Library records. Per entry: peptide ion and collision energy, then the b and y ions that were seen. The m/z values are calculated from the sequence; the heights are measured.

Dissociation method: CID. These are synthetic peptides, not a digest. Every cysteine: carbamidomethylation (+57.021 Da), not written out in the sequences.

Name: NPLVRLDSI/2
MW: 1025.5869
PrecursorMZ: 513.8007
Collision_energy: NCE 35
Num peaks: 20
212.103 8 b2
219.134 10 y2
302.177 2 y5(2+)
325.187 19 b3
334.161 3 y3
347.224 1 b6(2+)
404.737 14 b7(2+)
408.253 17 y7(2+)
424.255 14 b4
447.245 50 y4
448.253 76 b8(2+)
456.779 100 y8(2+)
580.357 6 b5
603.346 28 y5
693.441 6 b6
702.414 41 y6
808.468 23 b7
815.499 18 y7
895.500 38 b8
912.551 2 y8

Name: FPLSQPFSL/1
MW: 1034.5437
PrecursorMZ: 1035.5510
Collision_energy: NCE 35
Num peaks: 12
358.213 6 b3
366.202 2 y3
445.245 12 b4
463.255 46 y4
573.303 100 b5
591.314 7 y5
670.356 6 b6
678.346 8 y6
791.430 7 y7
817.424 24 b7
888.483 12 y8
904.456 36 b8

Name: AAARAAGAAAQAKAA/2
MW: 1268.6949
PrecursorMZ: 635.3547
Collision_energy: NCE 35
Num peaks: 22
285.161 2 b7(2+)
289.187 3 y3
360.224 3 y4
441.257 2 b5
450.749 2 y11(2+)
455.746 8 b11(2+)
491.265 8 b12(2+)
512.294 7 b6
528.799 1 y12(2+)
555.312 34 b13(2+)
559.320 7 y6
564.318 6 y13(2+)
569.315 6 b7
590.831 100 b14(2+)
599.836 15 y14(2+)
640.353 2 b8
711.390 11 b9
758.416 2 y9
782.427 10 b10
910.485 29 b11
981.522 34 b12
1109.617 1 b13

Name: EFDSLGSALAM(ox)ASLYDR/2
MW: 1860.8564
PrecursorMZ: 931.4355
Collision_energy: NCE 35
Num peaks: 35
290.146 6 y2
392.145 3 b3
453.209 39 y3
479.177 2 b4
528.263 5 y9(2+)
563.782 4 y10(2+)
566.293 38 y4
592.261 11 b5
607.298 1 y11(2+)
635.808 5 y12(2+)
649.283 7 b6
653.325 58 y5
692.350 2 y13(2+)
724.362 53 y6
736.315 16 b7
793.380 8 y15(2+)
807.352 25 b8
866.914 4 y16(2+)
871.398 72 y7
920.436 30 b9
942.435 92 y8
991.473 21 b10
1055.519 75 y9
1126.556 36 y10
1138.509 15 b11
1209.546 21 b12
1213.588 28 y11
1270.610 100 y12
1296.578 23 b13
1383.694 9 y13
1409.662 18 b14
1470.726 4 y14
1572.725 10 b15
1585.753 3 y15
1687.752 5 b16

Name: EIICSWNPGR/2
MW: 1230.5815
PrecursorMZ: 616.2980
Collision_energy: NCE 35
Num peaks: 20
175.119 2 y1
232.140 2 y2
243.134 14 b2
329.193 100 y3
356.218 12 b3
358.677 3 y6(2+)
438.693 33 y7(2+)
443.236 59 y4
495.235 79 y8(2+)
516.249 13 b4
551.777 5 y9(2+)
603.281 7 b5
629.315 35 y5
716.347 62 y6
789.360 11 b6
876.378 64 y7
903.403 29 b7
989.462 26 y8
1057.477 5 b9
1102.546 2 y9

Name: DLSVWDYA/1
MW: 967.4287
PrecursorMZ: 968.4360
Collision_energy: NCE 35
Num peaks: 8
415.219 4 b4
554.225 19 y4
601.298 19 b5
653.293 5 y5
716.325 24 b6
740.325 8 y6
853.409 1 y7
879.388 100 b7

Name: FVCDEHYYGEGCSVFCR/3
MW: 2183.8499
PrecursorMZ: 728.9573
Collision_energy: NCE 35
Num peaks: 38
247.144 3 b2
335.150 3 y2
407.175 3 b3
414.678 3 y6(2+)
443.189 5 y7(2+)
476.187 2 b7(2+)
482.218 32 y3
507.710 3 y8(2+)
522.202 1 b4
536.221 4 y9(2+)
557.719 3 b8(2+)
581.286 13 y4
586.229 2 b9(2+)
617.753 1 y10(2+)
650.751 7 b10(2+)
651.244 6 b5
668.318 24 y5
679.261 6 b11(2+)
759.277 13 b12(2+)
767.814 1 y12(2+)
788.303 3 b6
802.793 10 b13(2+)
828.349 9 y6
832.335 5 y13(2+)
852.327 12 b14(2+)
885.371 14 y7
889.849 11 y14(2+)
925.861 4 b15(2+)
951.367 5 b7
969.864 100 y15(2+)
1005.876 7 b16(2+)
1014.413 4 y8
1019.398 5 y16(2+)
1071.435 7 y9
1114.430 11 b8
1171.451 3 b9
1300.494 6 b10
1357.515 3 b11

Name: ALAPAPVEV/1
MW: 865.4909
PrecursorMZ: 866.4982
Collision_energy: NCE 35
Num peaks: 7
424.255 3 b5
443.250 44 y4
514.287 2 y5
611.340 100 y6
620.377 24 b7
682.377 29 y7
749.419 21 b8

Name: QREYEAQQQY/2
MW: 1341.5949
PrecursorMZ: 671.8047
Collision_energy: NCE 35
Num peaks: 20
285.167 4 b2
310.140 13 y2
389.180 1 b6(2+)
414.210 4 b3
438.198 15 y3
453.209 7 b7(2+)
517.239 25 b8(2+)
566.257 9 y4
577.273 14 b4
581.268 100 b9(2+)
607.775 3 y9(2+)
637.294 19 y5
706.315 28 b5
766.337 7 y6
777.353 26 b6
905.411 48 b7
929.400 3 y7
1033.470 35 b8
1058.443 4 y8
1161.528 2 b9

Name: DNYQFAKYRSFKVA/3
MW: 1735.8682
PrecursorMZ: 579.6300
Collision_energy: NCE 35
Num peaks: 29
189.123 4 y2
230.077 10 b2
276.163 3 y5(2+)
317.218 2 y3
354.214 2 y6(2+)
393.140 4 b3
434.203 1 b7(2+)
435.745 9 y7(2+)
464.287 2 y4
499.793 10 y8(2+)
515.735 12 b8(2+)
521.199 7 b4
535.311 23 y9(2+)
551.319 10 y5
593.786 7 b9(2+)
608.846 29 y10(2+)
637.302 7 b10(2+)
668.267 5 b5
672.875 35 y11(2+)
707.420 22 y6
710.836 13 b11(2+)
739.305 11 b6
754.406 58 y12(2+)
774.883 100 b12(2+)
811.428 6 y13(2+)
824.418 8 b13(2+)
867.400 2 b7
870.483 3 y7
1030.463 1 b8

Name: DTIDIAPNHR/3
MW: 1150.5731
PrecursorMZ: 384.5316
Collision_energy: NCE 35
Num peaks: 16
175.119 5 y1
217.082 19 b2
262.140 12 y4(2+)
297.659 10 y5(2+)
312.178 20 y2
330.166 3 b3
354.201 20 y6(2+)
411.714 77 y7(2+)
426.221 2 y3
445.193 3 b4
468.257 100 y8(2+)
489.238 2 b9(2+)
518.780 2 y9(2+)
523.274 11 y4
558.277 2 b5
594.311 3 y5

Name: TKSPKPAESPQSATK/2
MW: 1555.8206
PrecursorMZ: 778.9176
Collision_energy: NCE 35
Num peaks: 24
230.150 7 b2
317.182 8 b3
414.235 2 b4
542.330 1 b5
572.304 7 y11(2+)
620.830 12 y12(2+)
631.341 4 y6
655.341 9 b13(2+)
664.346 35 y13(2+)
710.420 4 b7
718.373 23 y7
728.394 8 y14(2+)
839.462 16 b8
847.416 5 y8
918.453 10 y9
926.494 10 b9
1015.505 100 y10
1143.600 3 y11
1151.605 4 b11
1238.638 2 b12
1240.653 38 y12
1309.675 6 b13
1327.685 8 y13
1410.722 2 b14

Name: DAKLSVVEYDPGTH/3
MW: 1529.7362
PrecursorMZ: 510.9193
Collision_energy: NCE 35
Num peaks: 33
156.077 8 y1
157.577 1 y3(2+)
187.071 4 b2
206.103 11 y4(2+)
257.124 1 y2
263.616 4 y5(2+)
314.146 10 y3
315.166 11 b3
345.148 24 y6(2+)
357.213 25 b7(2+)
409.669 31 y7(2+)
411.199 100 y4
421.735 36 b8(2+)
428.250 9 b4
459.204 19 y8(2+)
503.266 13 b9(2+)
515.282 3 b5
526.226 47 y5
552.254 6 y10(2+)
560.780 33 b10(2+)
608.796 4 y11(2+)
609.306 6 b11(2+)
614.351 66 b6
637.817 5 b12(2+)
672.843 4 y12(2+)
688.341 5 b13(2+)
689.289 78 y6
708.362 1 y13(2+)
713.419 44 b7
818.332 37 y7
842.462 39 b8
917.400 1 y8
1120.552 3 b10